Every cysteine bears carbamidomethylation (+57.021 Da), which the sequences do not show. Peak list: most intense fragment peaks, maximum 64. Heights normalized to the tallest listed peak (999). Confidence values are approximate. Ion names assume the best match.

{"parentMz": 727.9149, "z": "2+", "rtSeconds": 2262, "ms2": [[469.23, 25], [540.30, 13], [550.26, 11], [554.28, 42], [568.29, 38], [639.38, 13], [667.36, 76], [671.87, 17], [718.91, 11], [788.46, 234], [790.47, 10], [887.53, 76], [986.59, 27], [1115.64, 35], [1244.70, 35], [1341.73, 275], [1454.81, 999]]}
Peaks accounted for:
788.46 → y8
887.53 → y9 +V
986.59 → y10 +V
1115.64 → y11 +E
1244.70 → y12 +E
1341.73 → y13 +P
469.23 → b4
568.29 → b5 +V
667.36 → b6 +V
540.30 → a5
718.91 → p-18^2+
1454.81 → p
554.28 → PEEVV internal
Peptide matches:
  LPEEVVPAVLFGGK - 90%
Molecular formula: C69H111N15O19
Calculated monoisotopic mass: 1453.8181 Da
Mass error: -1.9 ppm
Matched intensity: 97%
Cleavages seen: 6 of 13
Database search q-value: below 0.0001
Source protein: Enoyl reductase (ER) domain-containing protein (PDIGIT_LOCUS12543, A0A9W4UNU6)
Precursor neutral mass: 1453.815 Da
Stretches of unproven order: P7-K14

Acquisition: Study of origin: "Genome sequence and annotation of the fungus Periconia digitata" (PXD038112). Taxonomy: Periconia digitata. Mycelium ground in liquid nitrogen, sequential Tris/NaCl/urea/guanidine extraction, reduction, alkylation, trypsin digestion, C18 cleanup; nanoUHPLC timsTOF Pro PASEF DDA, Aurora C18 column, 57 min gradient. The sample was digested using trypsin. Spectra were acquired on timsTOF Pro.